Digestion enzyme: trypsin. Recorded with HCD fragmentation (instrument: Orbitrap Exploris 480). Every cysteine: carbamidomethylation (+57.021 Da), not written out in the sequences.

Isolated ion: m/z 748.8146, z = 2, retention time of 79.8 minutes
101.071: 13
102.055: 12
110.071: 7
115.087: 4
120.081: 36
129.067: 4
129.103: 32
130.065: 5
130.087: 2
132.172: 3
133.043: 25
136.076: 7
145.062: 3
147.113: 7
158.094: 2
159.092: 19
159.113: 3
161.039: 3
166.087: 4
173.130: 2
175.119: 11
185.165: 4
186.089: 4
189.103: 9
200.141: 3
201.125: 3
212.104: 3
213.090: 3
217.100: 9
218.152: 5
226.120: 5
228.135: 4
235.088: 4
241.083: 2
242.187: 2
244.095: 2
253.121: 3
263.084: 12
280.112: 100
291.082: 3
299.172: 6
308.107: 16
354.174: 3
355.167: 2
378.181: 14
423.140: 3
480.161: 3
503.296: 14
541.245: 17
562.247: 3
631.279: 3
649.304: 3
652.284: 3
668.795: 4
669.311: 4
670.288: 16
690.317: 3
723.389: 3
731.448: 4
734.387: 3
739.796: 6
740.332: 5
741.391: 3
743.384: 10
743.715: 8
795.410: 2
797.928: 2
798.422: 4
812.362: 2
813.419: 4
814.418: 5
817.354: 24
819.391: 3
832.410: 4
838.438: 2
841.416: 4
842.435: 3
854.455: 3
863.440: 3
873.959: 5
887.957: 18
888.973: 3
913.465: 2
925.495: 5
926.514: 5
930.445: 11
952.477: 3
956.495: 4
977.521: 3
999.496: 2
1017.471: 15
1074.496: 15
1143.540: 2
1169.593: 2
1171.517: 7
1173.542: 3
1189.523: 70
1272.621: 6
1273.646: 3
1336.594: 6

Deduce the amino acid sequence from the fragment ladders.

Charge 2+ and m/z 748.8146 put the neutral mass of the precursor at 1495.615 Da.

y series | from C-terminus | start H2O + H+ (19.018):
y1 147.113: +128.095 = K
y2 218.152: +71.039 = A
y3 378.181: +160.029 = C(+57.02)
y4 541.245: +163.064 = Y
y5 670.288: +129.043 = E
y6 817.354: +147.066 = F
y7 930.445: +113.091 = L/I
y8 1017.471: +87.026 = S
y9 1074.496: +57.025 = G
y10 1189.523: +115.027 = D
y11 1336.594: +147.071 = F
Mass difference, last y ion to MH+: 160.03 = C(+57.02)

The b series goes from the N-terminus, and its starting value is a proton (1.007):
b2 308.107: +307.100 = a gap consistent with C(+57.02) + F
b3 423.140: +115.033 = D
b4 480.161: +57.021 = G

The assignment is CFDGSLFEYCAK, and calculation gives its mass as 1495.611 Da. Telling L from I takes more than these masses.

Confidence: 99%
Assigned peaks: 280.112 = a2, 1189.523 = y10, 120.081 = immonium F, 129.103 = y1-H2O, 133.043 = a1, 817.354 = y6, 541.245 = y4, 308.107 = b2, 670.288 = y5, 1074.496 = y9, 1017.471 = y8, 378.181 = y3, 102.055 = immonium E, 930.445 = y7, 1171.517 = y10-H2O, 147.113 = y1, 136.076 = immonium Y, 1336.594 = y11, 218.152 = y2, 668.795 = y11++, 423.140 = b3, 201.125 = y2-NH3, 652.284 = y5-H2O, 480.161 = b4, 145.062 = GS internal, 200.141 = y2-H2O, 130.087 = y1-NH3